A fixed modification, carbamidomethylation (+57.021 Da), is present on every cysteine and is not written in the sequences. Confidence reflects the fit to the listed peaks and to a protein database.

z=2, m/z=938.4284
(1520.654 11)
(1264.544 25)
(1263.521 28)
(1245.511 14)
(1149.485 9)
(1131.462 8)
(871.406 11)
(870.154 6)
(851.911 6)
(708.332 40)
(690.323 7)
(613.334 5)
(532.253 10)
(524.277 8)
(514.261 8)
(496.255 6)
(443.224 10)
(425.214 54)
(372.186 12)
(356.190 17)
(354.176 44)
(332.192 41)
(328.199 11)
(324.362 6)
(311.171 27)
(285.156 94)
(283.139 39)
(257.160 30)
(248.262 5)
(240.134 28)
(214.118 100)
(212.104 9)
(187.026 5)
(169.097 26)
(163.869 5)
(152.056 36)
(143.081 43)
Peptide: AAAAASAVNDYYGTW[Dioxidation]GQK (very likely)
Modified residues: dioxidation on W15; Molecular formula: C82H118N22O29; Theoretical neutral mass: 1874.8435 Da; Bond coverage: 10 of 17; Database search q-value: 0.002; Protein match: C3H1-type domain-containing protein (CELE_Y53G8AR.9, Q9N3F7); Residues: 294-311; Protein's organism: Caenorhabditis elegans
Marked peaks:
| m/z | ion |
|---|---|
| 143.08 | b2 |
| 214.12 | b3 |
| 257.16 | y2-H2O |
| 285.16 | b4 |
| 328.20 | a5 |
| 332.19 | y3 |
| 356.19 | b5 |
| 372.19 | internal SAVN |
| 425.21 | b6-H2O |
| 443.22 | b6 |
| 496.26 | b7-H2O |
| 514.26 | b7 |
| 532.25 | y4-H2O |
| 613.33 | b8 |
| 690.32 | y6-H2O |
| 708.33 | y6 |
| 1149.49 | y9 |
| 1245.51 | y10-H2O |
| 1263.52 | y10 |
| 1520.65 | y13 |

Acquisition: The sample derives from Caenorhabditis elegans. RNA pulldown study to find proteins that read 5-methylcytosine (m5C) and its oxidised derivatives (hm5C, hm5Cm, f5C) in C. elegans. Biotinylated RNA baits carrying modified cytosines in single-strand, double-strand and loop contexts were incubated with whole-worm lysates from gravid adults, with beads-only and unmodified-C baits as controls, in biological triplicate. Sample conditions: material: whole worm lysate, RNA bait pulldown; time: gravid adult; medium: NGM plates with E. coli HB101. The protease here was trypsin. Instrument used: Q Exactive. Fragment m/z values are singly charged equivalents where a charge could be assigned, and as recorded otherwise.